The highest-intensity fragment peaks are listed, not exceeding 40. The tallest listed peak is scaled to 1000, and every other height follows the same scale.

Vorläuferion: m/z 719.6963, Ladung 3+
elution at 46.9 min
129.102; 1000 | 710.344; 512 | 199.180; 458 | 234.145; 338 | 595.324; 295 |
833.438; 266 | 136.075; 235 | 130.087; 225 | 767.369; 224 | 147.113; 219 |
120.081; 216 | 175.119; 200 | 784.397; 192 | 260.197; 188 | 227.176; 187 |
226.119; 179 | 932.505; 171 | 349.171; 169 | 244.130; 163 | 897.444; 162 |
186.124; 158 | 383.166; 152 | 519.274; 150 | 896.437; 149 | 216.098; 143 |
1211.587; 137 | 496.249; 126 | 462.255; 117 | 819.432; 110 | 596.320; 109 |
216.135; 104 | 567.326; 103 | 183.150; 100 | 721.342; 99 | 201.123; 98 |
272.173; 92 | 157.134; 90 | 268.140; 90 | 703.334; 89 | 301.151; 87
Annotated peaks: 147.113 -> y1, 234.145 -> y2, 349.171 -> y3, 462.255 -> y4, 519.274 -> y5, 833.438 -> y8, 932.505 -> y9, 268.140 -> b2, 383.166 -> b3, 496.249 -> b4, 595.324 -> b5, 710.344 -> b6, 767.369 -> b7, 129.102 -> y1-H2O, 130.087 -> y1-NH3, 216.135 -> y2-H2O, 703.334 -> y7-NH3, 896.437 -> b17-NH3^2, 567.326 -> a5, 186.124 -> GK internal, 201.123 -> LS internal, 216.098 -> SQ internal, 244.130 -> KD internal, 301.151 -> DGK internal
Candidate: (pyro)-QRDIVDGKDSQVLSNGLDSK (confidence 99%)
PTMs: cyclisation to pyroglutamate on the N-terminus | Theoretical neutral mass: 2156.0709 Da | Matched intensity: 65% | Bonds covered: 13 of 19 | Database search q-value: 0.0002 | Measured neutral mass: 2156.067 Da | Residues whose order the peaks leave open: Q1-R2, K8-Q11, L13-N15

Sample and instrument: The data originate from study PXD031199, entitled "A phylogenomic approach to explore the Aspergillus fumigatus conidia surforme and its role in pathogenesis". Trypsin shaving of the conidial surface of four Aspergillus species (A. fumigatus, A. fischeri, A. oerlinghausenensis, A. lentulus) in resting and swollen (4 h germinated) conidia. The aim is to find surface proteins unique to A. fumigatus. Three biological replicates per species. The sample: material: conidial surface peptides (trypsin shaving); medium: potato dextrose agar. Digestion: trypsin. The mass spectrometer used for acquisition was Q Exactive HF.